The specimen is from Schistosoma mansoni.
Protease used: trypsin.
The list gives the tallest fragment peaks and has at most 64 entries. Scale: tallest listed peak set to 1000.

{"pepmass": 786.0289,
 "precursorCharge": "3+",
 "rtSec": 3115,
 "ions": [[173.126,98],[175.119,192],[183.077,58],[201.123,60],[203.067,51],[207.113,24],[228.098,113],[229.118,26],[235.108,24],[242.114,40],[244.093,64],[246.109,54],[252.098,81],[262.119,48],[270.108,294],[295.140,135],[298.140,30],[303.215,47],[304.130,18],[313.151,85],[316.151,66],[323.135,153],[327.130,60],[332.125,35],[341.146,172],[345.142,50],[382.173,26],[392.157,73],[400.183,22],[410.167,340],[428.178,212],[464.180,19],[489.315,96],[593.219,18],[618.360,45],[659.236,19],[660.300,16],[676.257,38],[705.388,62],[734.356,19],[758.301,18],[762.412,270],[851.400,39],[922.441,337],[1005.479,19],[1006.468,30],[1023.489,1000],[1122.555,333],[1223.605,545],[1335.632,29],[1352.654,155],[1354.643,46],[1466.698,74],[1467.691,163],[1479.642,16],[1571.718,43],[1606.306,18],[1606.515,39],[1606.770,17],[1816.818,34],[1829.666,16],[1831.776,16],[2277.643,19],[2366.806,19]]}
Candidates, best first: {"[Gln->pyro-Glu]-QASASLDSFNETVTC[Carbamidomethyl]GSESVKR": "99%"}
Mods: cyclisation to pyroglutamate on the N-terminus and carbamidomethylation on C15 | Formula: C96H154N28O39S | Error: +0.0 ppm | Bond coverage: 16 of 21 | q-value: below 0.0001 | From protein: Mucin-5AC-like (G4VSD6) | Position in protein: 188-209 | Measured neutral mass: 2355.065 Da | Order not fixed by the main ion series: Q1-A2, L6-F9, S19-V20
Ion assignments:
* 175.119 = y1
* 303.215 = y2
* 489.315 = y4
* 618.360 = y5
* 705.388 = y6
* 762.412 = y7
* 922.441 = y8
* 1023.489 = y9
* 1122.555 = y10
* 1223.605 = y11
* 1352.654 = y12
* 1466.698 = y13
* 183.077 = b2
* 270.108 = b3
* 341.146 = b4
* 428.178 = b5
* 1005.479 = y9-H2O
* 1006.468 = y9-NH3
* 1335.632 = y12-NH3
* 252.098 = b3-H2O
* 323.135 = b4-H2O
* 410.167 = b5-H2O
* 242.114 = a3
* 313.151 = a4
* 400.183 = a5
* 201.123 = int(SL)
* 203.067 = int(DS)
* 207.113 = int(SF-CO)
* 228.098 = int(SAS-H2O)
* 229.118 = int(LD)
* 235.108 = int(SF)
* 244.093 = int(NE)
* 246.109 = int(SAS)
* 262.119 = int(FN)
* 298.140 = int(SLD-H2O)
* 316.151 = int(SLD)
* 327.130 = int(NET-H2O)
* 345.142 = int(NET)
* 464.180 = int(DSFN)